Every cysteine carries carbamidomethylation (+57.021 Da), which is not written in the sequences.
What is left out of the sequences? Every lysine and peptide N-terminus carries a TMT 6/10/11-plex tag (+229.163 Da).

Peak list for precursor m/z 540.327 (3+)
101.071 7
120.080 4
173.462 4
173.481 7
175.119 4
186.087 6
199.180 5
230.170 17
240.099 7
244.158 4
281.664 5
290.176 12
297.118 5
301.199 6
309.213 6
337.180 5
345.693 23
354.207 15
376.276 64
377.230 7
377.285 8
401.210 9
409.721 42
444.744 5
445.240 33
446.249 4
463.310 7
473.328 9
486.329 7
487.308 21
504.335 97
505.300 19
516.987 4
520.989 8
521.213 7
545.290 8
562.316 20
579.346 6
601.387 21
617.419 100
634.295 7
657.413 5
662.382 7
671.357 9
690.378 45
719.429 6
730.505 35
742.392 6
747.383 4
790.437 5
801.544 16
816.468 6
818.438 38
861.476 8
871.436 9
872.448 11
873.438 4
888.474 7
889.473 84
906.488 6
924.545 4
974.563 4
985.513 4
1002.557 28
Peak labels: {"376.276": "y1", "504.335": "y2", "617.419": "y3", "309.213": "y3 2+", "730.505": "y4", "801.544": "y5", "505.300": "b2", "562.316": "b3", "690.378": "b4", "818.438": "b5", "889.473": "b6", "1002.557": "b7", "487.308": "y2-NH3", "244.158": "y2-NH3 2+", "545.290": "b3-NH3", "872.448": "b6-NH3", "662.382": "a4", "790.437": "a5", "861.476": "a6", "974.563": "a7", "186.087": "QG internal", "101.071": "Q immonium", "120.080": "F immonium", "230.170": "intact tag"}
Candidate sequences:
- FQGQQAIIQK	99%
Modified residues: only the fixed ones
Chemical formula: C68[13C]8H125N17[15N]2O19
Calculated monoisotopic mass: 1617.9608 Da
Share of listed intensity explained: 65%
Backbone bonds with an ion: 8 of 9
Protein: Uncharacterized protein (CHLRE_07g316000v5, A8I6D1)
Location: 43-52
Order taken from the database: F1-Q2

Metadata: Organism(s): Chlamydomonas reinhardtii. Sample details: material: extracellular vesicles from culture medium. Protease used: trypsin. Acquisition: HCD on Orbitrap Fusion.